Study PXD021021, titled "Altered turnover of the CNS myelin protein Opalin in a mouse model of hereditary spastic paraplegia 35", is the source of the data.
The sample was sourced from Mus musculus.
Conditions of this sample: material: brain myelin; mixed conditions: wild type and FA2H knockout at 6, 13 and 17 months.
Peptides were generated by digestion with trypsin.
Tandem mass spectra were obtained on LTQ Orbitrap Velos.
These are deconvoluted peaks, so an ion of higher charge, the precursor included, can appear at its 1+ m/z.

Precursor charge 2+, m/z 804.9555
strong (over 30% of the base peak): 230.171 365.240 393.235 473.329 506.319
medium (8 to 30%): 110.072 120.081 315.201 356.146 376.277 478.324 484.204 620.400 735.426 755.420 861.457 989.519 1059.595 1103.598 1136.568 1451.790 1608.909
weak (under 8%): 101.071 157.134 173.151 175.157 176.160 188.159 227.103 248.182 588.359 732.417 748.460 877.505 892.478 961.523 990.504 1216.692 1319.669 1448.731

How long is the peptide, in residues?
The peptide is 9 residues long.

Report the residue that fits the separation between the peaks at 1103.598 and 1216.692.
For a gap of 113.094, the match is leucine or isoleucine (L/I), with residue mass 113.084.

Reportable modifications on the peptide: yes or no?
Yes, this peptide carries a TMT 6/10/11-plex tag on the N-terminus and a TMT 6/10/11-plex tag on K9.

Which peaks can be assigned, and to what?
230.171 = cleaved tag; 473.329 = y2; 393.235 = b1; 506.319 = b2; 365.240 = a1; 1103.598 = y7; 376.277 = y1; 620.400 = y3; 1608.909 = parent; 478.324 = a2; 861.457 = b5; 484.204 = int PEEQ; 989.519 = b6; 120.081 = imm(F); 356.146 = int PEE; 1216.692 = y8; 227.103 = int PE; 748.460 = y4; 732.417 = b4; 101.071 = imm(Q); 961.523 = a6; 877.505 = y5

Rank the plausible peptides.
(+229.16)-YLPEEQFPK(+229.16)
Probability correct: 0.99

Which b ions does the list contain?
b1, b2, b4, b5 and b6.

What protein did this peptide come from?
Sodium/potassium-transporting ATPase subunit alpha-3 (Atp1a3, Q6PIC6), residues 549 to 557.

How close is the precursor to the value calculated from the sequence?
Error 0.0 ppm vs. calculated m/z 804.9555.